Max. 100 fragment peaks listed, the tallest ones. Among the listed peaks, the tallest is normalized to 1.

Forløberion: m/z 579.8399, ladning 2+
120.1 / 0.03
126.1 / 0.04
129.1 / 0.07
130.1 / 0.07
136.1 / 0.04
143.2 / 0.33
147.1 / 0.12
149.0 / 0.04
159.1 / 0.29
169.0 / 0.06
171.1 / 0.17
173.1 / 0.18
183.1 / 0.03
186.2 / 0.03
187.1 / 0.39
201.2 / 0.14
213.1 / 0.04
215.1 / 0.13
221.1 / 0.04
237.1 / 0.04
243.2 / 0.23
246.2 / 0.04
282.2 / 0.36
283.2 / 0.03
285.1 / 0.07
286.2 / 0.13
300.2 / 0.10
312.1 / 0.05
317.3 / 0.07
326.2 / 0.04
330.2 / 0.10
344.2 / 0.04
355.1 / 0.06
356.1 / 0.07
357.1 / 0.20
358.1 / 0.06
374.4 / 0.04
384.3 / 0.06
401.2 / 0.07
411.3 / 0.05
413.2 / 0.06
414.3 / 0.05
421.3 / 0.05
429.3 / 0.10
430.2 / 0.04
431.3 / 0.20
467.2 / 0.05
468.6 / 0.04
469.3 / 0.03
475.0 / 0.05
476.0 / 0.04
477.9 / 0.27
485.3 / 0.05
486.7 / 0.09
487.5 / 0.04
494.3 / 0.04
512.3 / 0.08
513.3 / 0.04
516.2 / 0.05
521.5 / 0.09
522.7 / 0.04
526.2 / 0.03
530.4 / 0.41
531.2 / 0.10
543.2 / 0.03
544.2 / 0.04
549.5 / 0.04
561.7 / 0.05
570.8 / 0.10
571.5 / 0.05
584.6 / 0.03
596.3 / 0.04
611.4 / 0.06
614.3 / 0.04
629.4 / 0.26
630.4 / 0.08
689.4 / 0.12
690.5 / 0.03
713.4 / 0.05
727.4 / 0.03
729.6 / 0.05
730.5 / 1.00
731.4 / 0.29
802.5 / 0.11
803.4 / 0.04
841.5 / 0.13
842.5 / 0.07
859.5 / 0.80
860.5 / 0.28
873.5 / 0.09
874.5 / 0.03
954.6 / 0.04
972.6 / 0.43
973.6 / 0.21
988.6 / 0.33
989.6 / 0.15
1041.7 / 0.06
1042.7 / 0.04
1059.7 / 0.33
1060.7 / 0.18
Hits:
#1 VSLETVVNAVK (0.99)
Modified residues: none
Formula: C51H91N13O17
Calculated mass: 1157.6656 Da
Mass error: -0.3 ppm
Explained intensity: 59%
Backbone bonds with an ion: 9 of 10
Taxon: Ruminiclostridium cellulolyticum
Neutral mass: 1157.665 Da
Order not shown by the fragments: none
Ion assignments: 147.1 -> y1 +K | 246.2 -> y2 +V | 317.3 -> y3 +A | 431.3 -> y4 +N | 629.4 -> y6 +VV | 730.5 -> y7 +T | 859.5 -> y8 +E | 972.6 -> y9 +L | 1059.7 -> y10 +S | 187.1 -> b2 +VS | 300.2 -> b3 +L | 429.3 -> b4 +E | 713.4 -> y7-NH3 | 841.5 -> y8-H2O | 954.6 -> y9-H2O | 477.9 -> y9-H2O(2+) | 1041.7 -> y10-H2O | 521.5 -> y10-H2O(2+) | 169.0 -> b2-H2O | 282.2 -> b3-H2O | 411.3 -> b4-H2O | 512.3 -> b5-H2O | 611.4 -> b6-H2O | 159.1 -> a2 | 401.2 -> a4 | 530.4 -> y5 or b5 | 570.8 -> prec-H2O(2+) | 430.2 -> b4 M+1 | 630.4 -> y6 M+1 | 731.4 -> y7 M+1 | 860.5 -> y8 M+1 | 973.6 -> y9 M+1 | 1060.7 -> y10 M+1

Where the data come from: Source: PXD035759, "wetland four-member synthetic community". The sample: organism: Ruminiclostridium cellulolyticum + Desulfovibrio vulgaris + Methanospirillum hungatei + Methanosaeta concilii; strain: H10 + Hildenborough + JF-1 + GP6; material: cells (quad-culture cell pellet); medium: modified VM medium with 10 g/L cellulose. Digestion of the proteins employed trypsin. Acquisition details: instrument LTQ Orbitrap Elite, fragmentation HCD. Low-resolution MS/MS; allow 0.5 m/z on fragment masses.